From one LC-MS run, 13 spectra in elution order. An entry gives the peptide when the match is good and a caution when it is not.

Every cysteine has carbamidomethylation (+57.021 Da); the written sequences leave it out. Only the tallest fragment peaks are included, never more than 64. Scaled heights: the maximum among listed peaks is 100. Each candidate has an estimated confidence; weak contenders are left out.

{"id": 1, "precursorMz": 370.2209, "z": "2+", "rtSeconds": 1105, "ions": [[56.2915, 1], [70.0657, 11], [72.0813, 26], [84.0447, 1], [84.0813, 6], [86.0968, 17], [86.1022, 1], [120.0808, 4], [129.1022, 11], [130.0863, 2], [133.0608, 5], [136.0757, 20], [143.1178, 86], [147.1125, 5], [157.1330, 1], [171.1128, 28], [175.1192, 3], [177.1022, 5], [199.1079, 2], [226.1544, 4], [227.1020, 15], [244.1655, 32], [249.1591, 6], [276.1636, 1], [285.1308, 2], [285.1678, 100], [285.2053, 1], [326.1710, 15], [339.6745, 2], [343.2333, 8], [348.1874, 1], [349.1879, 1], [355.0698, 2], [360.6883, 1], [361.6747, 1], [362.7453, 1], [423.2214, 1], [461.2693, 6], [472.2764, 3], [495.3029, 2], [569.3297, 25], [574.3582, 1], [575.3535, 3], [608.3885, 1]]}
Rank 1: AVPEVPK - 85%; or another sequence or form - 15%
Mods: none
Error: -0.5 ppm
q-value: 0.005
Protein: CSD domain-containing protein (PSYICH_LOCUS6521, A0A9P0CRY3)
Protein positions: 16-22
Measured neutral mass: 738.427 Da
Assigned peaks: immonium P 70.07, immonium V 72.08, immonium E-H2O 84.04, immonium K-NH3 84.08, y1-H2O 129.10, y1-NH3 130.09, a2 143.12, y1 147.11, b2 171.11, int. PE-CO 199.11, y2-H2O 226.15, int. PE 227.10, y2 244.17, y5-H2O^2 276.16, y5^2 285.17, int. VPE 326.17, y3 343.23, int. PEVP 423.22, y4 472.28, y5 569.33

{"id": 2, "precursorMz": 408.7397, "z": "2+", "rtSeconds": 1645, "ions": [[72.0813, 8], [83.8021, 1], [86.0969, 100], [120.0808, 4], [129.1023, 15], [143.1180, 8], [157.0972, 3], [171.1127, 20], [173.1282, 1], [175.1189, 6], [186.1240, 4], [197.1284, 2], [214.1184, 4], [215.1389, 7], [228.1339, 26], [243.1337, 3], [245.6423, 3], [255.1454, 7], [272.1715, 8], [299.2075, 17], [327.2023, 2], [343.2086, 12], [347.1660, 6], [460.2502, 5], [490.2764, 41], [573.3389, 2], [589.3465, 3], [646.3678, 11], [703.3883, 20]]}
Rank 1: LGGVFAPR - 90%
Mods: none
Error: -0.6 ppm
Measured neutral mass: 815.465 Da
Assigned peaks: immonium V 72.08, immonium L/I 86.10, immonium F 120.08, int. GV-CO 129.10, a2 143.12, int. GV 157.10, b2 171.11, y1 175.12, int. GGV 214.12, b3 228.13, y4^2 245.64, y2-NH3 255.15, y2 272.17, a4 299.21, b4 327.20, y3 343.21, y4 490.28, y5 589.35, y6 646.37, y7 703.39

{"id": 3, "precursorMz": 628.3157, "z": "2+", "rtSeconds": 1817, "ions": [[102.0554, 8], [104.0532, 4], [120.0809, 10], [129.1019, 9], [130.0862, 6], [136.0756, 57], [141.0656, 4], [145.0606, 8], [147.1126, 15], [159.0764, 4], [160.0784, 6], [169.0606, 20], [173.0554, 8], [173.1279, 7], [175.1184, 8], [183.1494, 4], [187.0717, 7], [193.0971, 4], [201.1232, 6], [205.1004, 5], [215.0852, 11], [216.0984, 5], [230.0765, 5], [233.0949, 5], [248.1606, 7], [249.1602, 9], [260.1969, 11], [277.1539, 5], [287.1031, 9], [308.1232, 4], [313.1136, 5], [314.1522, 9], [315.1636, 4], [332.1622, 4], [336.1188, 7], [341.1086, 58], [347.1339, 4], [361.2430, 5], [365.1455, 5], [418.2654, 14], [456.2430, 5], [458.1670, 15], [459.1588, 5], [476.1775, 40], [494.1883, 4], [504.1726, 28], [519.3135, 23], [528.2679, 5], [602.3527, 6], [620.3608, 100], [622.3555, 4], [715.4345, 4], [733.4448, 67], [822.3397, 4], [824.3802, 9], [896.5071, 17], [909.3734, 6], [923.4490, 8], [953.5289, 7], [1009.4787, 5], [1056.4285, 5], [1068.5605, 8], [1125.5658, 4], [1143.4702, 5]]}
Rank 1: no confident match
Measured neutral mass: 1254.617 Da

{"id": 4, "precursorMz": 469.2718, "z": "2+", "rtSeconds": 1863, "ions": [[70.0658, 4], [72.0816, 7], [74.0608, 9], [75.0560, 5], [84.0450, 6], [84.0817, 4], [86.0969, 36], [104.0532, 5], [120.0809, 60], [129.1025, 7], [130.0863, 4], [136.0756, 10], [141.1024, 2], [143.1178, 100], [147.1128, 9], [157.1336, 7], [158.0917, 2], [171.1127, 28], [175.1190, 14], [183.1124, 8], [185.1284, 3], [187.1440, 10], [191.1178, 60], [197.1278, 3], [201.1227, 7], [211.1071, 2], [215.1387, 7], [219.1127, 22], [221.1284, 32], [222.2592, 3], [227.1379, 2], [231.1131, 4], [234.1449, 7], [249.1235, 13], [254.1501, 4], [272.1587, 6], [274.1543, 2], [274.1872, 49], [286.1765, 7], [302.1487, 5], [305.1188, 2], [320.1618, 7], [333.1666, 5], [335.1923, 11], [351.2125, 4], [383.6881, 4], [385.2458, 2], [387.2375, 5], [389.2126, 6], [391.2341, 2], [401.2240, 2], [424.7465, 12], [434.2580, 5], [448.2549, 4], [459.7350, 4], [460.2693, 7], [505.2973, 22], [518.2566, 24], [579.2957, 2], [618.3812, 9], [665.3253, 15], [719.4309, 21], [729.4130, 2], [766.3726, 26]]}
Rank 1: KDIFVTSK - 45%; or another sequence or form - 55%
Measured neutral mass: 936.529 Da
Assigned peaks: immonium V 72.08, immonium T 74.06, immonium K-NH3 84.08, immonium L/I 86.10, immonium F 120.08, y1-H2O 129.10, y1-NH3 130.09, y1 147.11, y2 234.14, y3 335.19, y4 434.26, precursor-H2O^2 460.27
Likely interfering peptide: GITFEDVR, 2+, precursor 468.74. Ions: b2 171.11, y1 175.12, b3 272.16, y2 274.19, y3 389.21, y4 518.26, y5 665.33, y6 766.37

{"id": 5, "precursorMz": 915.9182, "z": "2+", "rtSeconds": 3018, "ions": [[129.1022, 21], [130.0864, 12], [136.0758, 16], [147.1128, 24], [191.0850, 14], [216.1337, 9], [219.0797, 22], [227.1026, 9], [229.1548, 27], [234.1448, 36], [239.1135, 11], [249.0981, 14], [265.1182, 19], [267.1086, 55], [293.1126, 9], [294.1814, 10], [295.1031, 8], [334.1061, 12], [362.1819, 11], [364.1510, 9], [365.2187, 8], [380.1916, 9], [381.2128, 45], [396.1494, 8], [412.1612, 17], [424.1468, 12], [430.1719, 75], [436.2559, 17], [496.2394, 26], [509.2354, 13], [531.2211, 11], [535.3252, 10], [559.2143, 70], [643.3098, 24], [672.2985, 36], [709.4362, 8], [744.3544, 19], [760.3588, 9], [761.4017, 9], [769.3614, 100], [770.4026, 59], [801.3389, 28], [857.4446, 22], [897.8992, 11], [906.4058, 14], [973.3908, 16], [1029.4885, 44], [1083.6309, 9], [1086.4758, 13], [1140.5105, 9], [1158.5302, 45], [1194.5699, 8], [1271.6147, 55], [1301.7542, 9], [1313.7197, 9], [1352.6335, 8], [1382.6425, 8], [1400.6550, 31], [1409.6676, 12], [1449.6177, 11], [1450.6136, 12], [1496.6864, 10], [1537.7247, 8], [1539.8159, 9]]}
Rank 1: unidentified
Measured neutral mass: 1829.822 Da

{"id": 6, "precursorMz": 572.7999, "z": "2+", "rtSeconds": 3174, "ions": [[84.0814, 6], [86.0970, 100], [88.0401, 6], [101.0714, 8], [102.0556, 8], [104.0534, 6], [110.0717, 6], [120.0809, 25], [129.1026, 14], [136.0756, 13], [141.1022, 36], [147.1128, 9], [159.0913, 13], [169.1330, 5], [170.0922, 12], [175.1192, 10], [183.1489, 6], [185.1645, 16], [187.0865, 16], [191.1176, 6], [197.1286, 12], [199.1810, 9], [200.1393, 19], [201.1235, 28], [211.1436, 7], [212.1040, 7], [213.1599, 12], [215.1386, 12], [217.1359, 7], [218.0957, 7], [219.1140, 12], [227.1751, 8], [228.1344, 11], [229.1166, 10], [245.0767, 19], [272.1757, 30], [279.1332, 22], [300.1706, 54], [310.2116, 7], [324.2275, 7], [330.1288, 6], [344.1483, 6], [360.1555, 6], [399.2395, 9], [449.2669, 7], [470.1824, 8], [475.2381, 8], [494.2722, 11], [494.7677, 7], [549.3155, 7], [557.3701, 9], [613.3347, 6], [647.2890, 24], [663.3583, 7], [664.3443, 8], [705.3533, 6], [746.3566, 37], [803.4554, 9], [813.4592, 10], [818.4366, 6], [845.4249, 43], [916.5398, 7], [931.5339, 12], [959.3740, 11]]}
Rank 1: LWVVGDNWR - 80%; or another sequence or form - 20%
Measured neutral mass: 1143.585 Da
Assigned peaks: immonium L/I 86.10, immonium D 88.04, immonium W 159.09, y1 175.12, a2 272.18, b2 300.17, b3 399.24, y3 475.24, y5 647.29, y6 746.36, y7 845.42

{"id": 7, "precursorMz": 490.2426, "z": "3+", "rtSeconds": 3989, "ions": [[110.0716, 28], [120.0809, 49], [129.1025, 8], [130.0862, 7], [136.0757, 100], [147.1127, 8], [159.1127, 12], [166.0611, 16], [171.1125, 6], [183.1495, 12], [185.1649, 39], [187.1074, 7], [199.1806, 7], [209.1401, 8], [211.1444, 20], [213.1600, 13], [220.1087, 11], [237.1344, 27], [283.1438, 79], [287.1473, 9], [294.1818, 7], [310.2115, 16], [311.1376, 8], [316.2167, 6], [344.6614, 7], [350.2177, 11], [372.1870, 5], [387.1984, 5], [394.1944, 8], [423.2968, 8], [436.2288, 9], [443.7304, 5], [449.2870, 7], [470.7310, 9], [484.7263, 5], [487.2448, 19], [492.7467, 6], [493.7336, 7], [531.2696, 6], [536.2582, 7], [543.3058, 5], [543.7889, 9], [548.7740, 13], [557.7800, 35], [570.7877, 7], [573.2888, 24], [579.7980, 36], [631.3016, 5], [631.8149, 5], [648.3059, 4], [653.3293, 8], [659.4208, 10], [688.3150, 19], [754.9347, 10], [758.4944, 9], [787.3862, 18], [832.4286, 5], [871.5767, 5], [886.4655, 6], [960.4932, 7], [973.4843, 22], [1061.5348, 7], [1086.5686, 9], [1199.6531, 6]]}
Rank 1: no peptide assigned
Measured neutral mass: 1467.706 Da
Some peaks fit a peptide that may have been co-isolated: VIVHPLVLLSVVDHFNR, 4+, precursor 490.04. Ions: b2 213.16, y3 436.23, b4 449.29, y4 573.29, b6 659.42, y5 688.32, b7 758.49, y6 787.39, b8 871.58, y8 973.48, y9 1086.57, y10 1199.65

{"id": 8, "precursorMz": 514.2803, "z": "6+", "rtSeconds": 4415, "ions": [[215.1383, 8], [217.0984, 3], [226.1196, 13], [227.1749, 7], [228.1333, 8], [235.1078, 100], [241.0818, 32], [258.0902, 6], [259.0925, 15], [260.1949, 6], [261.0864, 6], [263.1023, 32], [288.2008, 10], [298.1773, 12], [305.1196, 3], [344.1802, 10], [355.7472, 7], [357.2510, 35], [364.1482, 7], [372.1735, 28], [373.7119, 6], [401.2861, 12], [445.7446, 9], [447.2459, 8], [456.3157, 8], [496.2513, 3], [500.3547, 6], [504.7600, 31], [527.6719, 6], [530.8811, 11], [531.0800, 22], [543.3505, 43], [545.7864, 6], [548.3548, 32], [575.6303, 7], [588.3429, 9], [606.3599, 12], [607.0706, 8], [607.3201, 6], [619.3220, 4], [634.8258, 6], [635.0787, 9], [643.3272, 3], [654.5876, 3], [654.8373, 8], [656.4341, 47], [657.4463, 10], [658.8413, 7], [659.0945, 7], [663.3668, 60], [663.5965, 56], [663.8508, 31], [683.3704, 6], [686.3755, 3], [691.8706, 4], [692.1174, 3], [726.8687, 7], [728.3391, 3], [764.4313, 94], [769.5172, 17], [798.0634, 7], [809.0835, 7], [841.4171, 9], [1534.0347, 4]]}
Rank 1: no confident match
Measured neutral mass: 3079.638 Da

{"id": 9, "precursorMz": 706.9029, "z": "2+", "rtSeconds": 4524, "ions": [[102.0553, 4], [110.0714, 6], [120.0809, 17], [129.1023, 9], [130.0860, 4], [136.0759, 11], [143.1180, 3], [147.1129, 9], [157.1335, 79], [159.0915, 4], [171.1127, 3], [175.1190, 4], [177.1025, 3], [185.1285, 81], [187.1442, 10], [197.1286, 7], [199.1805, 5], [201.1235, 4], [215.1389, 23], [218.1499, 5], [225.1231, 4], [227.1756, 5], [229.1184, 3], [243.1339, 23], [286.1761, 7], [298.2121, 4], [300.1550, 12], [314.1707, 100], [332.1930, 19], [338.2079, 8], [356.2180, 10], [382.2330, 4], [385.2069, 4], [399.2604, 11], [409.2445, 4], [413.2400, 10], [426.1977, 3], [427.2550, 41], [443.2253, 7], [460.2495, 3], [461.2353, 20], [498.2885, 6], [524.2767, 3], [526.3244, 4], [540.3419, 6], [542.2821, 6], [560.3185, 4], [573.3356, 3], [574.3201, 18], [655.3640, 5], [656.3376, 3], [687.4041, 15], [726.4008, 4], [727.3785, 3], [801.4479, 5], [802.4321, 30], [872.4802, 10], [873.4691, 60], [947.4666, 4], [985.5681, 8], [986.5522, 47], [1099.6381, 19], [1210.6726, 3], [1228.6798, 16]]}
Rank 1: no confident match
Measured neutral mass: 1411.791 Da

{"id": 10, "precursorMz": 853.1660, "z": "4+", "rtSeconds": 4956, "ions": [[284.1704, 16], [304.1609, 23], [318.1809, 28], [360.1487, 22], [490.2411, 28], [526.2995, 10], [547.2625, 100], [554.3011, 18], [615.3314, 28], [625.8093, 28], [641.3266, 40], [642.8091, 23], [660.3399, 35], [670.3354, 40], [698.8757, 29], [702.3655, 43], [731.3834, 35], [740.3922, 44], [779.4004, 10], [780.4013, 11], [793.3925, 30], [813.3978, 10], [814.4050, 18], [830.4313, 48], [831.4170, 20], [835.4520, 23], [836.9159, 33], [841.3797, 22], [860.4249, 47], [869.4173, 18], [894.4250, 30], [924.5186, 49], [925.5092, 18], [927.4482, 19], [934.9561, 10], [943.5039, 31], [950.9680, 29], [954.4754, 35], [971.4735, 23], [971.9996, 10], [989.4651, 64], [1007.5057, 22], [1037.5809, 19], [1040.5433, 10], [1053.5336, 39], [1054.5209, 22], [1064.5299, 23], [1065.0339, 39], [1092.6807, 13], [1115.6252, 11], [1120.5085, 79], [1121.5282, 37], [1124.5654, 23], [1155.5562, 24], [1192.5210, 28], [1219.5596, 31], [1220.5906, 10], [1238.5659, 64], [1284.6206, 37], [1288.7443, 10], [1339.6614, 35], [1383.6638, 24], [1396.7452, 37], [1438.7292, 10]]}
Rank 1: TEEAVIHFLDEVSANQDDPDFLALVDEIHK - 90%
Mods: none
Error: -0.4 ppm
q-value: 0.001
Protein: Fatty acid synthase (PSYICH_LOCUS3221, A0A9P0G9W7)
Protein positions: 431-460
Measured neutral mass: 3408.635 Da
Assigned peaks: y2 284.17, y4 526.30, y5 641.33, b11^2 642.81, y12^2 698.88, y6 740.39, b7 780.40, y7-H2O 835.45, y15-NH3^2 869.42, y8 924.52, b8 927.45, y16^2 934.96, y9 1037.58, b9 1040.54, y19-H2O^2 1054.52, b10 1155.56, b11 1284.62, b12 1383.66, y12 1396.75

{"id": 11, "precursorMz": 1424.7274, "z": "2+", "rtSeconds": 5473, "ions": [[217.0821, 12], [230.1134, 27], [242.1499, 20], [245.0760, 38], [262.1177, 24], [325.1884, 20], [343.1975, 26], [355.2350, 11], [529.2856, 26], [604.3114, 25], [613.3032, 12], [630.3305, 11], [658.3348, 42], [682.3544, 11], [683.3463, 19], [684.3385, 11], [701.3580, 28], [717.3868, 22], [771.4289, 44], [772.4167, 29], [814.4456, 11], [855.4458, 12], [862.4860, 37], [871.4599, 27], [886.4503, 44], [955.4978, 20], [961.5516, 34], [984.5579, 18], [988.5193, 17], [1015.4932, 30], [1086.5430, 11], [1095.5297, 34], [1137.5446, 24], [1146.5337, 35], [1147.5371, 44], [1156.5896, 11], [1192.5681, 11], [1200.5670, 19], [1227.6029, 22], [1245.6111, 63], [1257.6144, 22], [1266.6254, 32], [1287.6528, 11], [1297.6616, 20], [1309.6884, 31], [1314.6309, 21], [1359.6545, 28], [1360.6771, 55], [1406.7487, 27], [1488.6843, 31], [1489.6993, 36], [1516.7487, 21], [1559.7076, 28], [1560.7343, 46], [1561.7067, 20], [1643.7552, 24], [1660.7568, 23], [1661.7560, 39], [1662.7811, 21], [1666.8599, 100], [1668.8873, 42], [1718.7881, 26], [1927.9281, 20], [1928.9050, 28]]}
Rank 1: none found
Measured neutral mass: 2847.440 Da

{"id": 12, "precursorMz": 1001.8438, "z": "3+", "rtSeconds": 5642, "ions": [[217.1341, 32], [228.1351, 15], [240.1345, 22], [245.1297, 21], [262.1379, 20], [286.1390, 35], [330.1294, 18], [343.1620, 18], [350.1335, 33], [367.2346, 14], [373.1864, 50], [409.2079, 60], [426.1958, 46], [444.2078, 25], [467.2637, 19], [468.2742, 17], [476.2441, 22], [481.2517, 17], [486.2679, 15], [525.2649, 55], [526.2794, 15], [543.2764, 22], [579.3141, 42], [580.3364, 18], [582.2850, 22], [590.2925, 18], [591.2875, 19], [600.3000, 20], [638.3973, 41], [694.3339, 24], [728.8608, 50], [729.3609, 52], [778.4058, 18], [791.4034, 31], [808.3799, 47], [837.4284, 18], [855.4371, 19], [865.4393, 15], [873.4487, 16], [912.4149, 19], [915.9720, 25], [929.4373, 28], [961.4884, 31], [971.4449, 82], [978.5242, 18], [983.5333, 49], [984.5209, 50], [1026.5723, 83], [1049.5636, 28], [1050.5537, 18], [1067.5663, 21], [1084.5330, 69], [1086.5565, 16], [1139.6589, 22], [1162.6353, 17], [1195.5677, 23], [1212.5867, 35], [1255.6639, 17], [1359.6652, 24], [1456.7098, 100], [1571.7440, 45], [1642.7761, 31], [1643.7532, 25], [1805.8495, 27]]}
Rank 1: none found
Measured neutral mass: 3002.510 Da

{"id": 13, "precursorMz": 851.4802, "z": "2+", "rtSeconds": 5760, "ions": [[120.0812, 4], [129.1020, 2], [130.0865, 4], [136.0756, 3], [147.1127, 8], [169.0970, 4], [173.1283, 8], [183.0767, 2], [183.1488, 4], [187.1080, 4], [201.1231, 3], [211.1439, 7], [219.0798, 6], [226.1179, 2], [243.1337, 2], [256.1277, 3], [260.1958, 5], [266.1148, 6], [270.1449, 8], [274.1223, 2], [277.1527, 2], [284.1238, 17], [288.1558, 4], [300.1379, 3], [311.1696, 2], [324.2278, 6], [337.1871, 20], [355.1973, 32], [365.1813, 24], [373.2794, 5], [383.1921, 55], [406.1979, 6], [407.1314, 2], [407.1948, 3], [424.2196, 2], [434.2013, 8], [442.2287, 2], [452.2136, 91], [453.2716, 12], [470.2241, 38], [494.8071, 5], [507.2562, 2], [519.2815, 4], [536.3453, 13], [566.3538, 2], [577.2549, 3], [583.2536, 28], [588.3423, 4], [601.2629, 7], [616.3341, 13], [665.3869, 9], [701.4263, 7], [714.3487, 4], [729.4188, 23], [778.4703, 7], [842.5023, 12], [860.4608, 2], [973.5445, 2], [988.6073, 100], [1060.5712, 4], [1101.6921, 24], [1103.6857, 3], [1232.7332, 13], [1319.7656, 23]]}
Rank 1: unassigned
Measured neutral mass: 1700.946 Da

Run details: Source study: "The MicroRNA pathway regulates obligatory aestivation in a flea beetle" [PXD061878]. Source species: Psylliodes chrysocephalus. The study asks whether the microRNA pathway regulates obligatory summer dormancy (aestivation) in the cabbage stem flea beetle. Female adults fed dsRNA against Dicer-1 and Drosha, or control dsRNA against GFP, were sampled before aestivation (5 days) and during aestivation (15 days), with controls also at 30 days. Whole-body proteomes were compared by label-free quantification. Sample details: material: whole body, adult females (pool of 4). The enzyme used for digestion was trypsin. Precursors were fragmented using HCD; instrument: Q Exactive.